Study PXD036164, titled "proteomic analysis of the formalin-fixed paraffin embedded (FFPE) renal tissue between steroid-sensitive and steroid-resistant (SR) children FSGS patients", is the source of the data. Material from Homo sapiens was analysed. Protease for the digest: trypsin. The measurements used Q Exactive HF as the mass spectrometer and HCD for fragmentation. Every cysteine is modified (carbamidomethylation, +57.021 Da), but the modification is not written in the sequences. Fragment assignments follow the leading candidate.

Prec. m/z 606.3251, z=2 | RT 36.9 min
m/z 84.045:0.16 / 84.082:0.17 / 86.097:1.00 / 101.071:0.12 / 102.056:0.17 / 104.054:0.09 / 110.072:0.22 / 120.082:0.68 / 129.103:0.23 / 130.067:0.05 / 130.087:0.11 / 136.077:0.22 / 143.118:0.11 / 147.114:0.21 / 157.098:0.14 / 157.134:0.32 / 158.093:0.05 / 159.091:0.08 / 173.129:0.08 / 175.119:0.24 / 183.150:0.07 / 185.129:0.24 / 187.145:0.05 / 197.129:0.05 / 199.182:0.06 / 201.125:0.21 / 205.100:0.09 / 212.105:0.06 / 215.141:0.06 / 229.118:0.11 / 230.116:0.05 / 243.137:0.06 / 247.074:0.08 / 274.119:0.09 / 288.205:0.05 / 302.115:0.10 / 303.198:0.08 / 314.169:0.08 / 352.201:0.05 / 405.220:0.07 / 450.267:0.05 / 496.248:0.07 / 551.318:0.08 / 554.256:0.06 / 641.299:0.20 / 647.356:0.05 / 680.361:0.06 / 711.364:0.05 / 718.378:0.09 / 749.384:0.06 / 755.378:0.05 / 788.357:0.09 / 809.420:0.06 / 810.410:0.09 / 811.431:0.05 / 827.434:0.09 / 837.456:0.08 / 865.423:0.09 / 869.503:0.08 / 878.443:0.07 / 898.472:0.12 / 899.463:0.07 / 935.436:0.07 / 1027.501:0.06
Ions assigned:
y1+: 147.114
y2+: 303.198
y3+: 450.267
y4+: 551.318
y5+: 680.361
y6+: 827.434
y7+: 898.472
y8+: 1027.501
b2+: 185.129
b3+: 314.169
y1-H2O+: 129.103
y1-NH3+: 130.087
y6-H2O+: 809.420
y6-NH3+: 810.410
y6-H2O++: 405.220
a2+: 157.134
E-H2O immonium: 84.045
K-NH3 immonium: 84.082
L/I immonium: 86.097
E immonium: 102.056
F immonium: 120.082
Best match: ALEAFETFK[Formyl]K
Assignment confidence: probable
Chemical formula: C57H86N12O17
Calculated mass: 1210.6234 Da
Precursor error: +10.1 ppm
Share of listed intensity explained: 52%
Backbone bonds with an ion: 8 of 9
Protein: Sorbitol dehydrogenase (SORD, Q00796)
Taxon: Homo sapiens
Order taken from the database: A1-L2